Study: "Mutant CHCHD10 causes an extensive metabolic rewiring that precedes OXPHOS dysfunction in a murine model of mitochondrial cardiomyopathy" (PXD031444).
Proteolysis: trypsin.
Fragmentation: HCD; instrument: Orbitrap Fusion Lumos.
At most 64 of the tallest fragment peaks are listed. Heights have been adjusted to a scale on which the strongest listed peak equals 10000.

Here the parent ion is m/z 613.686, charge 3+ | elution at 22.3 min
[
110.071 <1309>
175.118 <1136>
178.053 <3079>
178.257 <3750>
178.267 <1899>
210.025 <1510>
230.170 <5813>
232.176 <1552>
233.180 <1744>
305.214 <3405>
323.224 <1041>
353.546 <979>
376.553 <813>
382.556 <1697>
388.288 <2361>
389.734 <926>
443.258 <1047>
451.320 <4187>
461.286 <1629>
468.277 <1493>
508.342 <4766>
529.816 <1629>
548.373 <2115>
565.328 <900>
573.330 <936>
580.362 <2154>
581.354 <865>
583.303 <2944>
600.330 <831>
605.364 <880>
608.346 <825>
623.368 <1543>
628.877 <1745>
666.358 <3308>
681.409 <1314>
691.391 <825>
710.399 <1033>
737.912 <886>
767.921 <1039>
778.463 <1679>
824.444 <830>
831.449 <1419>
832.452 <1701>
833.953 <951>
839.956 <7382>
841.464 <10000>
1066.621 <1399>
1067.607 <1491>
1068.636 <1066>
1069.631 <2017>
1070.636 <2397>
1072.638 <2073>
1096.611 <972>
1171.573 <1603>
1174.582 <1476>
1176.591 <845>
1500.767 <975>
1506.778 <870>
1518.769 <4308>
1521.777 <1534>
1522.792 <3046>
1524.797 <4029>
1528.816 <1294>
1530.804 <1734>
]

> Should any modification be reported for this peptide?
Yes. On the peptide: a TMTpro tag on the N-terminus, a TMTpro tag on K3 and a TMTpro tag on K8.

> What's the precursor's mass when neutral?
1838.036 Da, found by subtracting 1.00728 from the m/z and multiplying the difference by 3.

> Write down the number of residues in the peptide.
Length: 8 residues.

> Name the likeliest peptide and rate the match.
(+304.21)-YDK(+304.21)NSDGK(+304.21) (99%)

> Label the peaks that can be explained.
| m/z | ion |
|---|---|
| 305.214 | cleaved tag |
| 451.320 | y1 |
| 468.277 | b1 |
| 508.342 | y2 |
| 565.328 | b4 2+ |
| 583.303 | b2 |
| 600.330 | b5-NH3 2+ |
| 605.364 | y3-H2O |
| 623.368 | y3 |
| 628.877 | y6 2+ |
| 666.358 | b6 2+ |
| 710.399 | y4 |
| 824.444 | y5 |

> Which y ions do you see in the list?
y1, y2, y3, y4, y5 and y6.

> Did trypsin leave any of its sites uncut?
The number of missed sites is 1: after K3.

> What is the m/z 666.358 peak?
m/z 666.358: b6 2+, the first 6 residues (YDKNSD), charge 2+.

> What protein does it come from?
Calretinin (Calb2, Q08331), residues 75 to 82.